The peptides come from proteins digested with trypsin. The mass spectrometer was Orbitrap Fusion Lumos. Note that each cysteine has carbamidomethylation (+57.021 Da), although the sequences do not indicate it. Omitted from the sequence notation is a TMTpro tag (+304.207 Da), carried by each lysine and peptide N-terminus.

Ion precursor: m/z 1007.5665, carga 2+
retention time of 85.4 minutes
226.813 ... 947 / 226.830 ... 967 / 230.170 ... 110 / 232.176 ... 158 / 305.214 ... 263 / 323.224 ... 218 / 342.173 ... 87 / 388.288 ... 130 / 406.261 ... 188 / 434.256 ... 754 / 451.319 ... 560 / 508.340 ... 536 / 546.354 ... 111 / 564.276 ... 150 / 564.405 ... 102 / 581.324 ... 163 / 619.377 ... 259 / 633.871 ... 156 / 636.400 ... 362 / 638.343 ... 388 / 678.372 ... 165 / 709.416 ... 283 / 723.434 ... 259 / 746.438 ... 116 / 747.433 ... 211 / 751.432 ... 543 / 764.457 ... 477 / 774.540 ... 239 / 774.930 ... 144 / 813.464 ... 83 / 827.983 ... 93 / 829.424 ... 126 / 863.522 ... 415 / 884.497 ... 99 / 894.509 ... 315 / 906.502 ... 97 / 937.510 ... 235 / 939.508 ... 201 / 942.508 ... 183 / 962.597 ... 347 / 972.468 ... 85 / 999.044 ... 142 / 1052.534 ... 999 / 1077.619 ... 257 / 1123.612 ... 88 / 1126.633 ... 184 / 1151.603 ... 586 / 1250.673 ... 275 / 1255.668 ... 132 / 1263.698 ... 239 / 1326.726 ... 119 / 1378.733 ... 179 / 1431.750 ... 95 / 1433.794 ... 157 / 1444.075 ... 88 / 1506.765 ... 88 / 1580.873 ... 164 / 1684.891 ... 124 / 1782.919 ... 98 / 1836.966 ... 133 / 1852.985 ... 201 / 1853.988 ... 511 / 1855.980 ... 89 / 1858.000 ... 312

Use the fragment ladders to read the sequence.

The precursor is at m/z 1007.5665, its charge is 2+, and its neutral mass is 2013.118 Da.

We read the y series from the C-terminus, starting from water plus a proton (19.018):
y1 451.319: +432.301 = K(+304.21)
y2 508.340: +57.021 = G
y3 636.400: +128.060 = Q
y4 764.457: +128.057 = Q
y5 863.522: +99.065 = V
y6 962.597: +99.075 = V
y7 1077.619: +115.022 = D
y8 1263.698: +186.079 = W
y10 1433.794: +170.096 = a gap consistent with A + V, or G + L/I
y11 1580.873: +147.079 = F
Step from the last y ion to MH+: 433.25 = E with the terminal +304.21

b series, reading in from the N-terminus, initial value a proton (1.007):
b1 434.256: +433.249 = E with the terminal +304.21
b2 581.324: +147.068 = F
b3 638.343: +57.019 = G
b4 751.432: +113.089 = L/I
b5 937.510: +186.078 = W
b6 1052.534: +115.024 = D
b7 1151.603: +99.069 = V
b8 1250.673: +99.070 = V
b9 1378.733: +128.060 = Q
Beyond the last b ion, up to the whole peptide (MH+, less water): 617.38 = a gap of unknown composition

Matched to EFGLWDVVQQGK, 2013.118 Da calc. Caveat: nothing in these steps tells L from I.

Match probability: 99%
Interpreted peaks:
1052.534  b6
434.256  b1
1151.603  b7
451.319  y1
751.432  b4
508.340  y2
764.457  y4
863.522  y5
638.343  b3
636.400  y3
962.597  y6
1250.673  b8
305.214  tag ion
619.377  y3-NH3
723.434  a4
1077.619  y7
1263.698  y8
937.510  b5
747.433  y4-NH3
406.261  a1
1378.733  b9
1580.873  y11
581.324  b2
1433.794  y10
999.044  prec-NH3++
1123.612  a7